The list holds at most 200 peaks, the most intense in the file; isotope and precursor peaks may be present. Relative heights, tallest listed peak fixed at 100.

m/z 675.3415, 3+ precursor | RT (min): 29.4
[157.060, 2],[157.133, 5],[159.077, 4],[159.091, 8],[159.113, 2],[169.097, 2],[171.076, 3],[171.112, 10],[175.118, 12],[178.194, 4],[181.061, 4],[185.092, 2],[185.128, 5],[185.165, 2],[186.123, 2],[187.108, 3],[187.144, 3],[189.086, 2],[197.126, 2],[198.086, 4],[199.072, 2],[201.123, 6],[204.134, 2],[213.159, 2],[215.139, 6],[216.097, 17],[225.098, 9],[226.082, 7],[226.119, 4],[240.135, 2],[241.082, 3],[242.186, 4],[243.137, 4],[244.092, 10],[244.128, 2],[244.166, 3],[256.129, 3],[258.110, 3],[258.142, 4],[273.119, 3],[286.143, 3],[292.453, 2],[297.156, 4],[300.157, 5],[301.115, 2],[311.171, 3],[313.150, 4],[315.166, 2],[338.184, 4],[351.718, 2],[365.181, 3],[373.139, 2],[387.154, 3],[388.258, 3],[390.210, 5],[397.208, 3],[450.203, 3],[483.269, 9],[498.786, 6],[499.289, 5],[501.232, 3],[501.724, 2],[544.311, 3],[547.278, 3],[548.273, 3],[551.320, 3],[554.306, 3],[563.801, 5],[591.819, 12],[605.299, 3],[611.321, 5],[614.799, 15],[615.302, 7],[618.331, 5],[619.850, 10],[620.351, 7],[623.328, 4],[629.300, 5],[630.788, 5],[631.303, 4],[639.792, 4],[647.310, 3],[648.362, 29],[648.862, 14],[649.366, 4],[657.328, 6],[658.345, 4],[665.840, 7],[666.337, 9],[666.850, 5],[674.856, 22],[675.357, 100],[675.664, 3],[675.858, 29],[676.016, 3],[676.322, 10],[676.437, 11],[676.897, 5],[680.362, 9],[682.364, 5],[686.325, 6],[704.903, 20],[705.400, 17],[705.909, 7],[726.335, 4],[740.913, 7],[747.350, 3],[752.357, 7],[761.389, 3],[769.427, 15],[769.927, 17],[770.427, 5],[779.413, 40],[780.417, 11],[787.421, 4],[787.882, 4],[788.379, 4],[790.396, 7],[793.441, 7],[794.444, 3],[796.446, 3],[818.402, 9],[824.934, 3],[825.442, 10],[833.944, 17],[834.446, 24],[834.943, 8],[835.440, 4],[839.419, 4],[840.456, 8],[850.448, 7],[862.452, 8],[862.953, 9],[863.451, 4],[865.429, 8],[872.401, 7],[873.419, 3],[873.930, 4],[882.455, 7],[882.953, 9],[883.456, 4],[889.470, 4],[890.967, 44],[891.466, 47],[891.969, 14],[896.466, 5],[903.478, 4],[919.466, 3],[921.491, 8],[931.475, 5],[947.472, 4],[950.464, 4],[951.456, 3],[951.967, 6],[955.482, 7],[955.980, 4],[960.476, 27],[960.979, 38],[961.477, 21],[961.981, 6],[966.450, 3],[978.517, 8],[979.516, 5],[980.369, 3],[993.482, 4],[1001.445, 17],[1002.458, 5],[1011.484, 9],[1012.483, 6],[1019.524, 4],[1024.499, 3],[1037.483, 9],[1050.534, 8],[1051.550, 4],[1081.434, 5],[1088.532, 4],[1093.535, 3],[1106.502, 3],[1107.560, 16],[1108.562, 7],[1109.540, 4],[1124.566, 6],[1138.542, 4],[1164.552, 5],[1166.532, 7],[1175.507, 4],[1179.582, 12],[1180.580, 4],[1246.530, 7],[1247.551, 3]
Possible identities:
#1 NENEEILE[Carbamidomethyl]RPAQLANAR, fairly confident
Modified residues: carbamidomethylation on E8
Error: -2.8 ppm
Protein: LIM domain and actin-binding protein 1 (LIMA1, Q9UHB6)
Residues: 469-485
Observed mass: 2023.003 Da
Residues whose order the peaks leave open: R9-A16
Peaks accounted for: y1 = 175.12, a2 = 216.10, b2-H2O = 226.08, b2 = 244.09, int. PAQ = 297.16, y9 2+ = 498.79, y9 2+ 13C = 499.29, y10 2+ = 591.82, y11 2+ = 648.36, y11 2+ 13C = 648.86, y11 2+ 13C2 = 649.37, y12 2+ = 704.90, y12 2+ 13C = 705.40, y13 2+ = 769.43, y13 2+ 13C = 769.93, y13 2+ 13C2 = 770.43, y14-H2O 2+ = 824.93, y14 2+ = 833.94, y14 2+ 13C = 834.45, y14 2+ 13C2 = 834.94, y14 2+ 13C3 = 835.44, y15-NH3 2+ = 882.46, y15-NH3 2+ 13C = 882.95, y15-NH3 2+ 13C2 = 883.46, y15 2+ = 890.97, y15 2+ 13C = 891.47, y15 2+ 13C2 = 891.97, y16 2+ = 955.48, y16 2+ 13C = 955.98, b9-H2O = 1166.53

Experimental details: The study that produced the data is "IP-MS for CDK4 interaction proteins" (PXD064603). The sample is from Homo sapiens. Sample conditions: strain: HEK-293T; material: cells; genotype: Flag empty vector; treatment: anti-Flag immunoprecipitation; time: 48 h after transfection; extract: Flag M2-agarose pull-down, SDS-PAGE. The sample was digested using trypsin. Mass spectrometer Orbitrap Fusion Lumos, fragmentation HCD.